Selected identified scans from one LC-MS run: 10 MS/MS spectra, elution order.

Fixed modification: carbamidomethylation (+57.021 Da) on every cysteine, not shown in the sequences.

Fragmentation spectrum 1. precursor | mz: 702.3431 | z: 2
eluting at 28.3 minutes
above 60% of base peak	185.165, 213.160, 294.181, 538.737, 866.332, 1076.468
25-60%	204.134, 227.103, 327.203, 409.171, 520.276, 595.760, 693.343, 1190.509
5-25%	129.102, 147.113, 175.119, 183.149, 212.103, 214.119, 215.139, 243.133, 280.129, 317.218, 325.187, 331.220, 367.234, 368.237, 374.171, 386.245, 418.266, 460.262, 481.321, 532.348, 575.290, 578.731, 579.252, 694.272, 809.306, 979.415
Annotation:
* 147.11 = y1 +K
* 204.13 = y2 +G
* 579.25 = y5 +CSQ
* 809.31 = y7 +DD
* 866.33 = y8 +G
* 979.42 = y9 +L
* 1076.47 = y10 +P
* 538.74 = y10^2
* 1190.51 = y11 +N
* 595.76 = y11^2
* 213.16 = b2 +IV
* 327.20 = b3 +N
* 129.10 = y1-18
* 185.17 = a2
* 212.10 = int. NP
* 214.12 = int. VN
* 325.19 = int. NPL
Top candidate: IVNPLGDDCSQGK with an M+1 precursor, good, 90%
Neutral mass: 1402.672 Da (M+1 peak)

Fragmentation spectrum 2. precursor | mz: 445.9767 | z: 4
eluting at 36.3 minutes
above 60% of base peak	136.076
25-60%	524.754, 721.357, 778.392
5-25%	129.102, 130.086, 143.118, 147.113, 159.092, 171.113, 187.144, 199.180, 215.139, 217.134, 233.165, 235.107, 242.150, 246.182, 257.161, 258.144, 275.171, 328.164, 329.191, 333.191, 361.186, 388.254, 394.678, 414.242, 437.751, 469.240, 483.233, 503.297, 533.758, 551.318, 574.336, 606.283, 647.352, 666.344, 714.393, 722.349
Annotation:
* 147.11 = y1 +K
* 275.17 = y2 +Q
* 388.25 = y3 +I
* 551.32 = y4 +Y
* 483.23 = b8^2
* 533.76 = b9^2 +T
* 129.10 = y1-18
* 130.09 = y1-17
* 257.16 = y2-18
* 258.14 = y2-17
* 524.75 = b9-18^2
* 606.28 = b10-18^2
* 233.17 = a2
* 242.15 = int. IQ
* 136.08 = Imm-Y
Top candidate: IFHADHPFTYYIQK with an M+1 precursor, good, 90%
Neutral mass: 1779.878 Da (M+1 peak)

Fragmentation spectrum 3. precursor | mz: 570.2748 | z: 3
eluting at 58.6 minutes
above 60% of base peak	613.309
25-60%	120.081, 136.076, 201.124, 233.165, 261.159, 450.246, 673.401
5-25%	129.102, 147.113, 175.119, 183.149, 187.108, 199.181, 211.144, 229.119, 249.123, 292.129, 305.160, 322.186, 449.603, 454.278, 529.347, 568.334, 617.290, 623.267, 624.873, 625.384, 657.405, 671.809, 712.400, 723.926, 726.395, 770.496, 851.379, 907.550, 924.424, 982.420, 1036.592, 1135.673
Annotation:
* 175.12 = y1 +R
* 322.19 = y2 +F
* 450.25 = y3 +Q
* 613.31 = y4 +Y
* 726.40 = y5 +I
* 229.12 = b2 +DL
* 851.38 = b7
* 982.42 = b8 +M
* 305.16 = y2-17
* 201.12 = a2
* 292.13 = int. YQ
* 120.08 = Imm-F
* 136.08 = Imm-Y
Top candidate: DLDKTYDMIYQFR with an M+1 precursor, firm, 99%
Neutral mass: 1707.803 Da (M+1 peak)

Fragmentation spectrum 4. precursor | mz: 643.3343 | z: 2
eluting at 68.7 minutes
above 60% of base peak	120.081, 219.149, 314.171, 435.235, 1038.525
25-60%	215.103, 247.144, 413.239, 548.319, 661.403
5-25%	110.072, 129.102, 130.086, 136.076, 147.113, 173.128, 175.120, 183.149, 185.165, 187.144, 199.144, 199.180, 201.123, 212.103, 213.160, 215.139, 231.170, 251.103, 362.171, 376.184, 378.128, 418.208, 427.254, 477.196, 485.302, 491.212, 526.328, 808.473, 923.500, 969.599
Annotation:
* 175.12 = y1 +R
* 435.24 = y3 +PY
* 548.32 = y4 +I
* 661.40 = y5 +L
* 808.47 = y6 +F
* 923.50 = y7 +D
* 1038.53 = y8 +D
* 247.14 = b2 +FV
* 362.17 = b3 +D
* 477.20 = b4 +D
* 418.21 = y3-17
* 219.15 = a2
* 215.10 = int. VD
* 376.18 = int. DFL
* 378.13 = int. DDF
* 491.21 = int. DDFL
* 120.08 = Imm-F
* 136.08 = Imm-Y
Top candidate: FVDDFLIPYR with an M+1 precursor, firm, 99%
Neutral mass: 1284.654 Da (M+1 peak)

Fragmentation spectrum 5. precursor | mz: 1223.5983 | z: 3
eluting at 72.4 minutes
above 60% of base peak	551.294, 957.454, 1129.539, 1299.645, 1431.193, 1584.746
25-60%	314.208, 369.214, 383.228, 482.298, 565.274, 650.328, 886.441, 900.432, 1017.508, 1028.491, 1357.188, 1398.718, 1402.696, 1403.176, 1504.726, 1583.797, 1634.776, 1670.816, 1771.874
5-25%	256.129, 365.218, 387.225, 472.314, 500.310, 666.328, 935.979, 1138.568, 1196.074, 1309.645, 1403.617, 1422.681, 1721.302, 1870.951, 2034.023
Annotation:
* 551.29 = y5
* 666.33 = y6 +D
* 900.43 = y8 +PH
* 957.45 = y9 +G
* 1028.49 = y10 +A
* 1129.54 = y11 +T
* 565.27 = y11^2
* 1299.65 = y13 +GI
* 650.33 = y13^2
* 1398.72 = y14 +V
* 1583.80 = y16 +GQ
* 1670.82 = y17 +S
* 1771.87 = y18 +T
* 886.44 = y18^2
* 1870.95 = y19 +V
* 935.98 = y19^2
* 2034.02 = y20 +Y
* 1017.51 = y20^2
* 1138.57 = y22^2 +EL
* 1196.07 = y23^2 +D
* 1309.65 = y25^2 +NL
* 1431.19 = y28^2 +GGE
* 1504.73 = y29^2 +F
* 1584.75 = y30^2 +C
* 1721.30 = y33^2 +SSV
* 314.21 = b3 +IIS
* 500.31 = b5 +SV
* 1634.78 = b15
* 1422.68 = y28-17^2
* 383.23 = b4-18
* 482.30 = b5-18
* 472.31 = a5
* 387.23 = int. ISSV
Top candidate: IISSVCFGGENLDELYVTSGQVGITAGPHDGATFR with an M+1 precursor, firm, 99%
Neutral mass: 3667.773 Da (M+1 peak)

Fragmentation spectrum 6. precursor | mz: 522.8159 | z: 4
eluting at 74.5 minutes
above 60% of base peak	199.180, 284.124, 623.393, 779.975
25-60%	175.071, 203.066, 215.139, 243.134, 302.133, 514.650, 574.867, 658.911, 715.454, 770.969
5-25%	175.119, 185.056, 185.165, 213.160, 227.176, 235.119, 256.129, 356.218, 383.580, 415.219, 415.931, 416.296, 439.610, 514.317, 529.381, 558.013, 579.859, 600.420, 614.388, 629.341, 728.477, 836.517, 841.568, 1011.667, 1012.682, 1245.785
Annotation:
* 175.12 = y1 +R
* 416.30 = y3 +LK
* 529.38 = y4 +I
* 600.42 = y5 +A
* 728.48 = y6 +Q
* 841.57 = y7 +L
* 1011.67 = y9 +GL
* 574.87 = y10^2 +H
* 383.58 = y10^3
* 1245.79 = y11 +P
* 623.39 = y11^2
* 415.93 = y11^3
* 658.91 = y12^2 +A
* 439.61 = y12^3
* 715.45 = y13^2 +I
* 779.98 = y14^2 +E
* 836.52 = y15^2 +I
* 558.01 = y15^3
* 203.07 = b2 +DS
* 302.13 = b3 +V
* 415.22 = b4 +L
* 770.97 = y14-18^2
* 185.06 = b2-18
* 284.12 = b3-18
* 175.07 = a2
* 185.17 = int. VL-28
* 199.18 = int. LI-28
* 213.16 = int. VL
* 215.14 = int. IE-28
* 227.18 = int. LI
* 235.12 = int. PH
* 243.13 = int. IE
* 356.22 = int. LIE
Top candidate: DSVLIEIAPHGLLQAILKR with an M+2 precursor, firm, 99%
Neutral mass: 2087.234 Da (M+2 peak)

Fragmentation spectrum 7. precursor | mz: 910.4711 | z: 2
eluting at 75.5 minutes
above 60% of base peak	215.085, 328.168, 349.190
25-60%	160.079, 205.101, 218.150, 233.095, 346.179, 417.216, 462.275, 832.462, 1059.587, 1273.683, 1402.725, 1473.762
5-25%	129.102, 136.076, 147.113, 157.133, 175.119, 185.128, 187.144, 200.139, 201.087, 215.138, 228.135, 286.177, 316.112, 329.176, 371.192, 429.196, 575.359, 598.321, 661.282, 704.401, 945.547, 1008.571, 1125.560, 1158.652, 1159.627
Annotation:
* 147.11 = y1 +K
* 218.15 = y2 +A
* 349.19 = y3 +M
* 462.28 = y4 +I
* 575.36 = y5 +L
* 704.40 = y6 +E
* 832.46 = y7 +Q
* 945.55 = y8 +L
* 1059.59 = y9 +N
* 1158.65 = y10 +V
* 1273.68 = y11 +D
* 1402.73 = y12 +E
* 1473.76 = y13 +A
* 233.10 = b2 +MT
* 346.18 = b3 +L
* 417.22 = b4 +A
* 661.28 = b6 +ED
* 129.10 = y1-18
* 200.14 = y2-18
* 215.09 = b2-18
* 328.17 = b3-18
* 205.10 = a2
* 157.13 = int. LA-28
* 185.13 = int. LA
* 187.14 = int. TL-28
* 201.09 = int. AE
* 215.14 = int. TL
* 228.14 = int. NL
* 286.18 = int. TLA
* 316.11 = int. AED
* 371.19 = int. LQE
* 429.20 = int. LAED
Top candidate: MTLAEDVNLQELIMAK with an M+1 precursor, firm, 99%
Neutral mass: 1818.928 Da (M+1 peak)

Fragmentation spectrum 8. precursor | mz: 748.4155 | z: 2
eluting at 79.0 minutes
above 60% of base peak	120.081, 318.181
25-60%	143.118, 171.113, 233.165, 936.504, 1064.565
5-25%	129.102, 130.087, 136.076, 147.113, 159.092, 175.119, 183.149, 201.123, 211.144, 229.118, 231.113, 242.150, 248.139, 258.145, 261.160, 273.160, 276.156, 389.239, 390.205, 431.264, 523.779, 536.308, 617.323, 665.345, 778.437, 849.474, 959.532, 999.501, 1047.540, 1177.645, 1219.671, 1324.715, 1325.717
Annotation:
* 147.11 = y1 +K
* 276.16 = y2 +E
* 389.24 = y3 +L
* 536.31 = y4 +F
* 665.35 = y5 +E
* 778.44 = y6 +L
* 849.47 = y7 +A
* 936.50 = y8 +S
* 1064.57 = y9 +Q
* 1177.65 = y10 +L
* 1324.72 = y11 +F
* 171.11 = b2 +AV
* 318.18 = b3 +F
* 431.26 = b4 +L
* 1219.67 = b11
* 129.10 = y1-18
* 130.09 = y1-17
* 258.15 = y2-18
* 1047.54 = y9-17
* 523.78 = y9-18^2
* 143.12 = a2
* 233.17 = int. FL-28
* 242.15 = int. LQ
* 261.16 = int. FL
* 390.21 = int. LEF
* 120.08 = Imm-F
* 1325.72 = y11+i
Top candidate: AVFLQSALEFLEK with an M+1 precursor, firm, 99%
Neutral mass: 1494.816 Da (M+1 peak)

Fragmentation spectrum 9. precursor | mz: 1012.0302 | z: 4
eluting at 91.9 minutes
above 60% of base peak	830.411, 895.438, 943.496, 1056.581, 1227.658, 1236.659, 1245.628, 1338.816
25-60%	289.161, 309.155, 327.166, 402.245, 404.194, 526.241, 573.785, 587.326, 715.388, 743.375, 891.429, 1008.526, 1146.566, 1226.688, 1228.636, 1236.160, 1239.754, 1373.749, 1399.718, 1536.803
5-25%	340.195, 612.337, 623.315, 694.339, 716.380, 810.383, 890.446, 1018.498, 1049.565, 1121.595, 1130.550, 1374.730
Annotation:
* 289.16 = y2 +NR
* 402.25 = y3 +L
* 587.33 = y5 +GQ
* 715.39 = y6 +Q
* 830.41 = y7 +D
* 943.50 = y8 +L
* 1056.58 = y9 +L
* 1226.69 = y11 +GI
* 1373.75 = y12 +F
* 1536.80 = y13 +Y
* 1236.16 = y22^2
* 612.34 = b6
* 743.38 = b7 +M
* 890.45 = b8 +F
* 1018.50 = b9 +Q
* 1146.57 = b10 +Q
* 1245.63 = b11 +V
* 1227.66 = y22-17^2
* 309.16 = int. PTQ-18
* 327.17 = int. PTQ
* 404.19 = int. FQQ
* 1236.66 = y22^2+i
Top candidate: TPATIQMFQQVPTQPGQNSPLLQYFGILLDQGQLNR with an M+3 precursor, good, 85%
Neutral mass: 4044.092 Da (M+3 peak)

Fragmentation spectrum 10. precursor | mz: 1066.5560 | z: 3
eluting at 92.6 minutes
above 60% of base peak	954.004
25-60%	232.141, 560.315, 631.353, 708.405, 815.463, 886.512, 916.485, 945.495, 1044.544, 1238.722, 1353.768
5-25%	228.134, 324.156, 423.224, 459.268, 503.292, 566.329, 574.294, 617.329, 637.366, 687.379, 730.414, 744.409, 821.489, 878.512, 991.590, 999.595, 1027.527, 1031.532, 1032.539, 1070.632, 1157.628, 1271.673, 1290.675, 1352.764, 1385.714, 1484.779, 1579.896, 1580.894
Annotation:
* 232.14 = y2 +GR
* 459.27 = y4 +QV
* 574.29 = y5 +D
* 687.38 = y6 +I
* 916.49 = y8 +TQ
* 1044.54 = y9 +Q
* 1157.63 = y10 +L
* 1271.67 = y11 +N
* 1385.71 = y12 +N
* 954.00 = y17^2
* 228.13 = b2 +IN
* 617.33 = b5 +LFE
* 730.41 = b6 +I
* 1290.68 = b11
* 1484.78 = b13 +PP
* 945.50 = y17-17^2
* 324.16 = int. PPE
* 423.22 = int. PPEV
Top candidate: INLFEILGDQFPPEVVNNLQTQIDQVGR with an M+1 precursor, good, 95%
Neutral mass: 3196.646 Da (M+1 peak)

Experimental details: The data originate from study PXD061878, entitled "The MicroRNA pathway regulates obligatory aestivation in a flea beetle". Sample source (organism): Psylliodes chrysocephalus. Sample conditions: material: whole body, adult females (pool of 4). Cleavage enzyme: trypsin. Peptides were fragmented with HCD and the spectra were recorded on Q Exactive.